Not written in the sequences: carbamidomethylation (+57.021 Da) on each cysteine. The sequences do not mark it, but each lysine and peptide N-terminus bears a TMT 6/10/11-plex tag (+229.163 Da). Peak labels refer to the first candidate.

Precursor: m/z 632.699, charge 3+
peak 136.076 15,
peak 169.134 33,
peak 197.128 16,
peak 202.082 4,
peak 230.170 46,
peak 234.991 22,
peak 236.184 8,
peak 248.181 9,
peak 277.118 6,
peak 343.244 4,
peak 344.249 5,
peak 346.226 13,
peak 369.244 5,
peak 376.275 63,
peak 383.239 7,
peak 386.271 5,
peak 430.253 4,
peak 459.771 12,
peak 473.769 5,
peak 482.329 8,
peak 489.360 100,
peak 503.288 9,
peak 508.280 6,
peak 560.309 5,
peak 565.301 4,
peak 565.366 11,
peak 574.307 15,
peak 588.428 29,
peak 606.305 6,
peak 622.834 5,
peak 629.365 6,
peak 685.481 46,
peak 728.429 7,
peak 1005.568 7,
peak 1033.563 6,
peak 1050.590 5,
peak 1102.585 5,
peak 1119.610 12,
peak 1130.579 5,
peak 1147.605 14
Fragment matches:
376.28	y1
489.36	y2
588.43	y3
685.48	y4
343.24	y4(2+)
386.27	b1
606.31	b8(2+)
482.33	b2-17
629.37	b3-17
1033.56	b7-64
1147.61	b8-64
169.13	int PV-28
197.13	int PV
202.08	int NS
136.08	Imm-Y
230.17	intact tag
Ranking:
- RLM[Oxidation]YNSSNPVLK	fairly high, 90%
Chemical formula: C78[13C]8H144N20[15N]2O23S | Monoisotopic mass: 1895.0704 Da | Intensity explained: 68% | Protein's organism: Mus musculus | Residues whose order the peaks leave open: L2-N8

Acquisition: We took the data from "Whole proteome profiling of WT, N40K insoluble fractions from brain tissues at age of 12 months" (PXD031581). Sample species: Mus musculus. Sample conditions: run type: fraction series; material: hippocampus; time: 12 months of age; extract: RIPA-insoluble fraction (8 M urea, 2% SDS); tmt mix: wild type and N40K transgenic; fraction: 28. Digest: trypsin. Instrument: Q Exactive HF (fragmentation by HCD).